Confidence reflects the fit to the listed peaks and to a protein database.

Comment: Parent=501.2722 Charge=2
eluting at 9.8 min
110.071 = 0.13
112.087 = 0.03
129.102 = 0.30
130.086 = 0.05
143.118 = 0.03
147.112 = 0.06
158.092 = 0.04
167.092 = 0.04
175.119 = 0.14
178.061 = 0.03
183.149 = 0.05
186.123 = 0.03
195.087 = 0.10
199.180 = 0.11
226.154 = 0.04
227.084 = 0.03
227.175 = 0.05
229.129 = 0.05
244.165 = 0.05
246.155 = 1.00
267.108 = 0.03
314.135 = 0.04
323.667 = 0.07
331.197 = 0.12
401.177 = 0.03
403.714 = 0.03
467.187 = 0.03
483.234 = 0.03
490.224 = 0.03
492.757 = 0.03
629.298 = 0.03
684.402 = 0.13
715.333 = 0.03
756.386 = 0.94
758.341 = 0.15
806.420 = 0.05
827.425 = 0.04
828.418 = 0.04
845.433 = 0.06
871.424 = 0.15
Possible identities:
1. ILEREDAR (99%)
Calculated monoisotopic mass: 1000.5302 Da; Precursor mass error: -0.3 ppm; Explained intensity: 65%; Bond coverage: 5 of 7; Taxon: Homo sapiens; Residues the ladder does not order: E5-D6
Marked peaks: 175.119 is y1, 246.155 is y2, 490.224 is y4, 323.667 is y5²⁺, 227.175 is b2, 756.386 is b6, 827.425 is b7, 158.092 is y1-NH3, 229.129 is y2-NH3, 629.298 is y5-NH3, 758.341 is y6-NH3, 871.424 is y7-NH3, 199.180 is a2, 492.757 is precursor-NH3²⁺, 401.177 is int. RED, 112.087 is imm(R-NH3)

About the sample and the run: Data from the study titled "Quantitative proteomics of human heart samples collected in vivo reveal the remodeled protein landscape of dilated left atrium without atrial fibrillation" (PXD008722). Species: Homo sapiens. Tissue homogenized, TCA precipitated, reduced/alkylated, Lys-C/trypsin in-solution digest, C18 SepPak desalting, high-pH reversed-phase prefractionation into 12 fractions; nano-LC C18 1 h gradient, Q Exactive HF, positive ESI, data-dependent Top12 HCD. Recorded for this sample: material: right atrium biopsy; clinical group: mitral valve regurgitation; fraction: 12. The enzyme used for digestion was trypsin. Fragmentation | HCD.